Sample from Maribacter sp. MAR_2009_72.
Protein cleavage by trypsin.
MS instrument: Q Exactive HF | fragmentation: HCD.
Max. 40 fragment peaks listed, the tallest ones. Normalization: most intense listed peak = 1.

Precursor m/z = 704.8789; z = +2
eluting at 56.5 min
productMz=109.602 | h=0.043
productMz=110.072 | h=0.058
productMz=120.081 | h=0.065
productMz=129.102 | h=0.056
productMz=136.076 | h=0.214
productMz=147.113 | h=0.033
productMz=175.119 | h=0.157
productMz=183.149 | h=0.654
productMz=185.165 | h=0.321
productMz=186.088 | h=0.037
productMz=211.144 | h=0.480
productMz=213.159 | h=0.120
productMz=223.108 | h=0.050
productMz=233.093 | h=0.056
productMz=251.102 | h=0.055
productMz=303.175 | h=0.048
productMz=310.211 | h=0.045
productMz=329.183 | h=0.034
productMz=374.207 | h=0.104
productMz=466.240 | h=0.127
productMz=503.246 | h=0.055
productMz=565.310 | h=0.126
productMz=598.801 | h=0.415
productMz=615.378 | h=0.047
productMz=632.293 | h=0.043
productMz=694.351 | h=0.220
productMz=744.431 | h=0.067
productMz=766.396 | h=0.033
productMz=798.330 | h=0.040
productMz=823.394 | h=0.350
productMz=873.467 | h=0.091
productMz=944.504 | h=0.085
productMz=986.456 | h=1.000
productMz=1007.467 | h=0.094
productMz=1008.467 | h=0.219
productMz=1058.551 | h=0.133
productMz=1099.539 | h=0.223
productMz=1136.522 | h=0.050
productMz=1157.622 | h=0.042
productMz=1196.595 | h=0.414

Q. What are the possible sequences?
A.
  VLPLYEEVYQR: 99%

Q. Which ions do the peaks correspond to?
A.
* 175.119 = y1 +R
* 303.175 = y2 +Q
* 466.240 = y3 +Y
* 565.310 = y4 +V
* 694.351 = y5 +E
* 823.394 = y6 +E
* 986.456 = y7 +Y
* 1099.539 = y8 +L
* 1196.595 = y9 +P
* 598.801 = y9++
* 213.159 = b2 +VL
* 310.211 = b3 +P
* 185.165 = a2
* 183.149 = int. LP-CO
* 211.144 = int. LP
* 374.207 = int. PLY
* 503.246 = int. PLYE
* 632.293 = int. PLYEE
* 136.076 = Imm-Y
Probably co-isolated: YSVNAEELLVDR [z=2] - b2 251.102, y5 615.378, y7 873.467, y8 944.504, y9 1058.551, y10 1157.622